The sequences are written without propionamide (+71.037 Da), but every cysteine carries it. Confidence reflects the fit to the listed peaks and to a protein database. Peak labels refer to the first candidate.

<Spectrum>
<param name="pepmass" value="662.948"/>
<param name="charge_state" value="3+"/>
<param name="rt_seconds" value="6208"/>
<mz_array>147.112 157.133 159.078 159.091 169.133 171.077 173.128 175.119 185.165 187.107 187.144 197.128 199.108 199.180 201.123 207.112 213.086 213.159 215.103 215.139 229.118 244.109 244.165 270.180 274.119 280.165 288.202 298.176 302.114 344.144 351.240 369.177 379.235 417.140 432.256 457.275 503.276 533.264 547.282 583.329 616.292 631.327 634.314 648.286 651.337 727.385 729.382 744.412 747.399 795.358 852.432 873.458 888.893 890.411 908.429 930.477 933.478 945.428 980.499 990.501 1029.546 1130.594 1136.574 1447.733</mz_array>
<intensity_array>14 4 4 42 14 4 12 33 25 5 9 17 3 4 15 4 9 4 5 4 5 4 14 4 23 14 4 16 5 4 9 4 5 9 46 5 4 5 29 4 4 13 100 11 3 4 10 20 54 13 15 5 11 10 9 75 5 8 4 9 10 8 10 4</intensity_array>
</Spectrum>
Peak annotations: 175.12 -> y1, 432.26 -> y4, 547.28 -> y5, 634.31 -> y6, 747.40 -> y7, 933.48 -> y8, 990.50 -> y9, 302.11 -> b3, 417.14 -> b4, 729.38 -> y7-H2O, 274.12 -> a3, 159.08 -> internal-AS, 173.13 -> internal-LS-CO, 187.11 -> internal-SV, 201.12 -> internal-LS, 244.11 -> internal-GW, 159.09 -> imm. W
Top hit: N(-nh3)GFDQCDYGWLSDASVR
Confidence in the match: leaning, 70%
Alternative assignments: another sequence or form (doubtful, 30%)
Observed mass: 1985.822 Da

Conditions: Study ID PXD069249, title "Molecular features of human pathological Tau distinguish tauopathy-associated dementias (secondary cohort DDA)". The sample under study is from Homo sapiens. Conditions of this sample: material: brain tissue, Brodmann area 39; extract: sarkosyl-insoluble fraction; clinical group: corticobasal degeneration. enzyme=trypsin. The measurements used Q Exactive HF as the mass spectrometer and HCD for fragmentation.